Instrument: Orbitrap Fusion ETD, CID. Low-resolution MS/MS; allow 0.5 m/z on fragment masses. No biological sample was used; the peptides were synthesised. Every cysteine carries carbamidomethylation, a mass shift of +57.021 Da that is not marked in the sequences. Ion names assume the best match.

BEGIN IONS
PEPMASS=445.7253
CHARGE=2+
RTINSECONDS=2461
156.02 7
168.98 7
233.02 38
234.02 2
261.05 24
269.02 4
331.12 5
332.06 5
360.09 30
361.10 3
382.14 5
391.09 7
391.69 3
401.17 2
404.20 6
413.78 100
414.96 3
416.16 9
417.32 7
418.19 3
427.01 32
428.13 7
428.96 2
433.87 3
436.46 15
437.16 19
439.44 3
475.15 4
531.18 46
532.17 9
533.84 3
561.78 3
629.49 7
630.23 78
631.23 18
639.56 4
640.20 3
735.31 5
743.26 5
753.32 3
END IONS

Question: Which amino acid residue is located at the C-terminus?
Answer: It is histidine (H).

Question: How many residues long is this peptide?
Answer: 7 residues long.

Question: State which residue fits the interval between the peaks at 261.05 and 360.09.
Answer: For a gap of 99.04, the match is valine (V), with residue mass 99.07.

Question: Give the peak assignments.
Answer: 156.02 is y1 +H; 269.02 is y2 +L; 416.16 is y3 +F; 531.18 is y4 +D; 630.23 is y5 +V; 743.26 is y6 +L; 261.05 is b2 +M[Oxidation]L; 360.09 is b3 +V; 475.15 is b4 +D; 735.31 is b6 +FL; 233.02 is a2; 332.06 is a3; 436.46 is precursor-H2O++; 361.10 is b3 iso1; 532.17 is y4 iso1; 631.23 is y5 iso1

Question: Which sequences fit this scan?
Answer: M[Oxidation]LVDFLH [very high]

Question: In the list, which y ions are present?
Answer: y1, y2, y3, y4, y5 and y6.

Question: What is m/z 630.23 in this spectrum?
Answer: mz=630.23; ion=y5; description=the last 5 residues (VDFLH), charge 1+

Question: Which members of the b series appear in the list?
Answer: b2, b3, b4 and b6.